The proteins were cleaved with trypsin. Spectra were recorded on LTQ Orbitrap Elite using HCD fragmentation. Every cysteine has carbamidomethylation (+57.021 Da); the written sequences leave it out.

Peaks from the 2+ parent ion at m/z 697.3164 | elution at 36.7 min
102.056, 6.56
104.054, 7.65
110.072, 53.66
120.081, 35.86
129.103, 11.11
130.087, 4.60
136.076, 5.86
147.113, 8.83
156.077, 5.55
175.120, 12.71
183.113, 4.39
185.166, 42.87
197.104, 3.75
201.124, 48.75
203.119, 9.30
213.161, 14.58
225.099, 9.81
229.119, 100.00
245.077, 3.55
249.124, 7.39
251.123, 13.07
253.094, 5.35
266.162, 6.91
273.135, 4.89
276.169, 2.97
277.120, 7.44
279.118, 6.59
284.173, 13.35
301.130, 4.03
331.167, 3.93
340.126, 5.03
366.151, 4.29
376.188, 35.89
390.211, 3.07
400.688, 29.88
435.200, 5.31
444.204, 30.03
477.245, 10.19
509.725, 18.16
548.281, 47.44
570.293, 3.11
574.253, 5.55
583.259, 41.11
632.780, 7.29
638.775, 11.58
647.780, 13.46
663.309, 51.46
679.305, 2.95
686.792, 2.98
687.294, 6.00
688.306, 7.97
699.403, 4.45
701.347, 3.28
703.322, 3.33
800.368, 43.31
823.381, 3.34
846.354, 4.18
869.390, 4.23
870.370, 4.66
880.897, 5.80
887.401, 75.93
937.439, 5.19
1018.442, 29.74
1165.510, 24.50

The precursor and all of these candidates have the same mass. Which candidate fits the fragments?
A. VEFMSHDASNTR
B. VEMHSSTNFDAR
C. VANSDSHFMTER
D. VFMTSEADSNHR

A fits best. Compare the matched b and y ions: 18 for A, 5 for B, 3 for C and 3 for D.

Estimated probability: 99%
What each peak is: 229.119 = b(2); 887.401 = y(8); 110.072 = imm(H); 663.309 = y(6); 201.124 = a(2); 548.281 = y(5); 800.368 = y(7); 583.259 = y(10)^2+; 376.188 = b(3); 120.081 = imm(F); 444.204 = y(8)^2+; 400.688 = y(7)^2+; 1018.442 = y(9); 1165.510 = y(10); 509.725 = y(9)^2+; 647.780 = y(11)^2+; 251.123 = int(FM-CO); 175.120 = y(1); 638.775 = y(11)-H2O^2+; 477.245 = y(4); 225.099 = int(SH); 688.306 = p-H2O^2+; 104.054 = imm(M); 277.120 = int(EF); 249.124 = int(EF-CO); 279.118 = int(FM); 102.056 = imm(E); 574.253 = y(10)-H2O^2+; 253.094 = int(HD); 435.200 = y(8)-H2O^2+; 340.126 = int(SHD); 870.370 = y(8)-NH3; 366.151 = int(FMS); 869.390 = y(8)-H2O; 846.354 = b(7); 197.104 = int(SH-CO); 390.211 = y(3); 276.169 = y(2)